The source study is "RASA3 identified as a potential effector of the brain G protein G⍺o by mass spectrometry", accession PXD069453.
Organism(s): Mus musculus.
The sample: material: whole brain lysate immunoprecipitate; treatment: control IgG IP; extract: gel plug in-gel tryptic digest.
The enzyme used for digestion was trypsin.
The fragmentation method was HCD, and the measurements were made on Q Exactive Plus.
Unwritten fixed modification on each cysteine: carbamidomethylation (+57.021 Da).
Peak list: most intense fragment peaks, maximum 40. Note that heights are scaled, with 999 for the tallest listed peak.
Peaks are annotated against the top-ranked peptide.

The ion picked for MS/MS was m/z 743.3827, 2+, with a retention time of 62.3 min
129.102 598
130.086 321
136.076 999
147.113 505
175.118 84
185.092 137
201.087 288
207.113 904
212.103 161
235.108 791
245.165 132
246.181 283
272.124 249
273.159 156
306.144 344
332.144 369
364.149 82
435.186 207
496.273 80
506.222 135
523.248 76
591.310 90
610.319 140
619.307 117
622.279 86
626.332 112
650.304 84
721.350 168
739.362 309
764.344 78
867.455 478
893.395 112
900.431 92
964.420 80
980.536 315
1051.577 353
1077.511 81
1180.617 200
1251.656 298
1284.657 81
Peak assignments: 147.113 [y1], 246.181 [y2], 496.273 [y4], 610.319 [y5], 739.362 [y6], 867.455 [y7], 980.536 [y8], 1051.577 [y9], 1180.617 [y10], 1251.656 [y11], 626.332 [y11^2], 235.108 [b2], 306.144 [b3], 435.186 [b4], 506.222 [b5], 619.307 [b6], 1077.511 [b10], 129.102 [y1-H2O], 130.086 [y1-NH3], 721.350 [y6-H2O], 207.113 [a2], 591.310 [a6], 201.087 [internal AE], 272.124 [internal AEA], 364.149 [internal YAE], 136.076 [immonium Y]
Putative peptide: AYAEALKENSYVK - 0.99
Elemental formula: C67H104N16O22
Theoretical neutral mass: 1484.7511 Da
Protein: Tropomodulin-1 (Tmod1, P49813)
Organism: Mus musculus